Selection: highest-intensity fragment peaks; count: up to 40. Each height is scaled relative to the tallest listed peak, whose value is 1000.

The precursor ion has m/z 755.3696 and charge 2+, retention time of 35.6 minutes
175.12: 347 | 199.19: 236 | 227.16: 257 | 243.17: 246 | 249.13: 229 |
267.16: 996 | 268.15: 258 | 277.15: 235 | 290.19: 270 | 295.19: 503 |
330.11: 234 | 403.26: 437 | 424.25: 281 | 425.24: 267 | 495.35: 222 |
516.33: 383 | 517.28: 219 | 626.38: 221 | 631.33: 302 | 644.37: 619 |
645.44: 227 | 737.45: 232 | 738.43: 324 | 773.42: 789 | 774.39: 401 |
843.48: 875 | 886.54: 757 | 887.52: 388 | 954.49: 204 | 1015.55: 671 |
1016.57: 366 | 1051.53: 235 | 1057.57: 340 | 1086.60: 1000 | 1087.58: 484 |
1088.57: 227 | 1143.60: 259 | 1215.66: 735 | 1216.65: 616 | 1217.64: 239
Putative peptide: FFEAELEQLNNR - secure
Mass error: -0.9 ppm; Explained intensity: 68%; Cleavages seen: 9 of 11; Precursor neutral mass: 1508.725 Da
Marked peaks: y9 (1086.60) | a2 (267.16) | y6 (773.42) | y7 (886.54) | y10 (1215.66) | y8 (1015.55) | y5 (644.37) | y10 13C (1216.65) | b2 (295.19) | y9 13C (1087.58) | y3 (403.26) | y6 13C (774.39) | y7 13C (887.52) | y4 (516.33) | y8 13C (1016.57) | y1 (175.12) | b3 (424.25) | b2-H2O (277.15) | b6 (737.45) | y5 13C (645.44) | b4 (495.35) | y5-H2O (626.38)

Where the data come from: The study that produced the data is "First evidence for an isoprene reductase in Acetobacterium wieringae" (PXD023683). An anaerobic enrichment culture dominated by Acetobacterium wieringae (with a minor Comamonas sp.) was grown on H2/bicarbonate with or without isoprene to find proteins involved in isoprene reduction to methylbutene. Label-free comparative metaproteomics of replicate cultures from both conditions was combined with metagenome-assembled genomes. Experimental condition: organism: enrichment culture (Acetobacterium wieringae and Comamonas sp.); material: cells; medium: H2/bicarbonate minimal medium; treatment: no isoprene; time: 10 days. Digestion of the proteins employed trypsin. The instrument was Orbitrap Fusion Lumos, and the fragmentation method was HCD. Fragment masses are of low resolution, good to about 0.5 m/z.